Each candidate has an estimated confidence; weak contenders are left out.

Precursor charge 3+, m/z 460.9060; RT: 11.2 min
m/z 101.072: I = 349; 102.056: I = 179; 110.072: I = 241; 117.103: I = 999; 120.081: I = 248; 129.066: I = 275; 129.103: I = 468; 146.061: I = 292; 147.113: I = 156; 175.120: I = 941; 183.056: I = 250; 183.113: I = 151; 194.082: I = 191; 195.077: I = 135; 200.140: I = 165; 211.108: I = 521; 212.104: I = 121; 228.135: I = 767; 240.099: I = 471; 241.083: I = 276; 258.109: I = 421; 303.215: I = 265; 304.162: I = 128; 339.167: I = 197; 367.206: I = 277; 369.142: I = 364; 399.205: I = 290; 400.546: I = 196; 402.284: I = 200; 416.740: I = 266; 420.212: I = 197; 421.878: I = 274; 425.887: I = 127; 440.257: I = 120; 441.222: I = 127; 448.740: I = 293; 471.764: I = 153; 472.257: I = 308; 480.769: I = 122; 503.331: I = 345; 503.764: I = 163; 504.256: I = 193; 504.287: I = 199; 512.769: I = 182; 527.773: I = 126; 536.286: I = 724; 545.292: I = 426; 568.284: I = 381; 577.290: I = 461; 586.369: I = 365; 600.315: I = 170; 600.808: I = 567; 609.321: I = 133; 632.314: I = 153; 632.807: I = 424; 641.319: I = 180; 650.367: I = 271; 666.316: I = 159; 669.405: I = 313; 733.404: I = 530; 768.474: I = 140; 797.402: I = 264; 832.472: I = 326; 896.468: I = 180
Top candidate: VQEQVM(+15.99)M(+15.99)TVKR
Estimated confidence: 99%
Modifications: oxidation on M6 and oxidation on M7 | Monoisotopic mass: 1379.6901 Da | Precursor error: +4.4 ppm | From protein: Plakophilin-1 (PKP1, Q13835) | Protein positions: 41-51 | Order taken from the database: none
Marked peaks:
- 175.120: y1
- 303.215: y2
- 402.284: y3
- 503.331: y4
- 650.367: y5
- 797.402: y6
- 399.205: y6++
- 896.468: y7
- 448.740: y7++
- 512.769: y8++
- 577.290: y9++
- 641.319: y10++
- 228.135: b2
- 586.369: y5-CH4SO
- 733.404: y6-CH4SO
- 367.206: y6-CH4SO++
- 832.472: y7-CH4SO
- 416.740: y7-CH4SO++
- 480.769: y8-CH4SO++
- 503.764: y8-H2O++
- 504.256: y8-NH3++
- 545.292: y9-CH4SO++
- 568.284: y9-H2O++
- 609.321: y10-CH4SO++
- 632.314: y10-H2O++
- 632.807: y10-NH3++
- 211.108: b2-NH3
- 339.167: b3-H2O
- 200.140: a2
- 101.072: Imm-Q
- 102.056: Imm-E

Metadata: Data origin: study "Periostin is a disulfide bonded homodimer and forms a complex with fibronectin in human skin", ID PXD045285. This sample is of Homo sapiens origin. The sample: material: pulmonary fibroblasts; fraction: gel band 7; extract: silver-stained gel band, in-gel tryptic digest. Protease used: trypsin. Data were collected with HCD fragmentation on Orbitrap Eclipse.